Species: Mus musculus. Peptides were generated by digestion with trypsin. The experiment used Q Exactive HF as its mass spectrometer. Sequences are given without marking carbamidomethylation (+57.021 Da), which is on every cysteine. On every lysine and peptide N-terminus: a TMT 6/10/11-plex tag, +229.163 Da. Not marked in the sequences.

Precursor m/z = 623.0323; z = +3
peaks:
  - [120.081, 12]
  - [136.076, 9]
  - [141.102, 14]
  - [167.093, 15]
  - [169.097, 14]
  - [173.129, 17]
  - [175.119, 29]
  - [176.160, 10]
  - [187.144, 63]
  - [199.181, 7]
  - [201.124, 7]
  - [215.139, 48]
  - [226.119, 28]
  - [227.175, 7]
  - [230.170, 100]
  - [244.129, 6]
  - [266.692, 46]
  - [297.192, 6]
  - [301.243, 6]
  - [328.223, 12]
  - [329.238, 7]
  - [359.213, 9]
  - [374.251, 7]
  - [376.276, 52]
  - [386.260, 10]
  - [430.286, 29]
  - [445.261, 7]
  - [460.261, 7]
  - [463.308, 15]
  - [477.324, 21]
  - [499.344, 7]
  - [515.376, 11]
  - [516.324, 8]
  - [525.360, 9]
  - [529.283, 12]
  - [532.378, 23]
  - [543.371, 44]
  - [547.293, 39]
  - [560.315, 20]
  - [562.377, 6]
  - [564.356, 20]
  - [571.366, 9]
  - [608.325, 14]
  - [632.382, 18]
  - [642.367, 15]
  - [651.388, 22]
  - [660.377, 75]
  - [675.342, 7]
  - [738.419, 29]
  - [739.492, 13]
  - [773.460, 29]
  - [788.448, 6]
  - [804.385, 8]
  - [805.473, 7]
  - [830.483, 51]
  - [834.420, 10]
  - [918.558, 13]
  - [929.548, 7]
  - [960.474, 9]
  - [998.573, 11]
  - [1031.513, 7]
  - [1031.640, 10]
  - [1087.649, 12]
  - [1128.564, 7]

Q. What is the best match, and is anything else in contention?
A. ETSIIGVSLSSSTK
Estimated probability: 0.99

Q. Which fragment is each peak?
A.
y1	376.276
y2	477.324
y3	564.356
y4	651.388
y5	738.419
b1	359.213
b2	460.261
b3	547.293
b4	660.377
b5	773.460
b6	830.483
b7	929.548
b3-H2O	529.283
b4-H2O	642.367
b8-H2O	998.573
a4	632.382
GVS-H2O internal	226.119
GVS internal	244.129
intact tag	230.170

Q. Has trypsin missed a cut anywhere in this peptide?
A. None.

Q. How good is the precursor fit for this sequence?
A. The theoretical value, m/z 623.0311, yields a relative error of +1.9 ppm.

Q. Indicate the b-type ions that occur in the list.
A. b1, b2, b3, b4, b5, b6 and b7.

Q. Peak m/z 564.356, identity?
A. m/z 564.356, ion y3, the last 3 residues (STK), charge 1+.